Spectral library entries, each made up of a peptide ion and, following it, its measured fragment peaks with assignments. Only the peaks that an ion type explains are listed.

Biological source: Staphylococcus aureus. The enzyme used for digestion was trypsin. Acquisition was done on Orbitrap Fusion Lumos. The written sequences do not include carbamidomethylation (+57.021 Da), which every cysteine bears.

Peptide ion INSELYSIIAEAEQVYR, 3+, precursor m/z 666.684
- 136.075 (390) = immonium Y
- 157.133 (290) = internal IA-CO
- 173.091 (358) = internal AE-CO
- 173.128 (227) = internal SI-CO
- 175.118 (589) = y1
- 183.112 (243) = internal SI-H2O
- 185.127 (298) = internal IA
- 201.086 (751) = internal AE
- 201.122 (258) = internal SI
- 228.133 (598) = b2
- 312.157 (210) = internal SEL-H2O
- 313.116 (217) = internal NSE-H2O
- 329.146 (284) = internal AEQ
- 330.165 (401) = internal SEL
- 331.123 (210) = internal NSE
- 338.181 (842) = y2
- 426.199 (357) = b4-H2O
- 427.187 (207) = b4-NH3
- 437.249 (662) = y3
- 444.209 (675) = b4
- 548.288 (227) = y4-NH3
- 557.290 (277) = b5
- 565.309 (1772) = y4
- 694.350 (2888) = y5
- 720.356 (277) = b6
- 721.374 (369) = y12++
- 765.389 (4045) = y6
- 789.379 (1385) = b7-H2O
- 807.385 (563) = b7
- 876.425 (953) = y7-H2O
- 894.432 (5610) = y7
- 902.461 (905) = b8-H2O
- 920.479 (268) = b8
- 965.469 (10000) = y8
- 1078.554 (3596) = y9
- 1191.621 (300) = y10
- 1278.662 (402) = y11
Estimated probability: 0.90